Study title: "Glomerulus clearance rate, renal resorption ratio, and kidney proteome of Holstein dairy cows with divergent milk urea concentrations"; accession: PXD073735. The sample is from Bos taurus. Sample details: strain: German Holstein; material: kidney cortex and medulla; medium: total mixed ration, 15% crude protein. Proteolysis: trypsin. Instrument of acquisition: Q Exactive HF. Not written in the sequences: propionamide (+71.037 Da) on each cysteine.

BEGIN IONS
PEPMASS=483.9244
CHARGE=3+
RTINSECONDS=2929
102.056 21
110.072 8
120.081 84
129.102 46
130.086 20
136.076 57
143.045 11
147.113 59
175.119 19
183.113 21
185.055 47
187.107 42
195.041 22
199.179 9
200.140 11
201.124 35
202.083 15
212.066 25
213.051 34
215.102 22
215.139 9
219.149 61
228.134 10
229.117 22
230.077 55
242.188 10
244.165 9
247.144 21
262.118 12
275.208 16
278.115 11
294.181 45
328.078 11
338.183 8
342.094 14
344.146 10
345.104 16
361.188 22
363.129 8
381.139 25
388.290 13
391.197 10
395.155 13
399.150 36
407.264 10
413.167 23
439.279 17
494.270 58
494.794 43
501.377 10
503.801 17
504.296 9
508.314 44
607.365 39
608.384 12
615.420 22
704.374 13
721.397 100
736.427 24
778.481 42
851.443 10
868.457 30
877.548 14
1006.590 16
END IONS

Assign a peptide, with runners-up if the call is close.
#1 DNDVEVYNIIKK: 99%

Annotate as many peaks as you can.
147.113: y1, 275.208: y2, 388.290: y3, 501.377: y4, 615.420: y5, 778.481: y6, 877.548: y7, 439.279: y7^2, 1006.590: y8, 503.801: y8^2, 230.077: b2, 345.104: b3, 129.102: y1-18, 130.086: y1-17, 494.794: y8-18^2, 212.066: b2-18, 213.051: b2-17, 328.078: b3-17, 202.083: a2, 344.146: internal DVE, 391.197: internal YNI, 102.056: imm. E, 136.076: imm. Y

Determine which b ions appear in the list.
b2 and b3.

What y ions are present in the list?
y1, y2, y3, y4, y5, y6, y7 and y8.

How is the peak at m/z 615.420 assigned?
Ion y5 is the peak at m/z 615.420: the last 5 residues (NIIKK), charge 1+.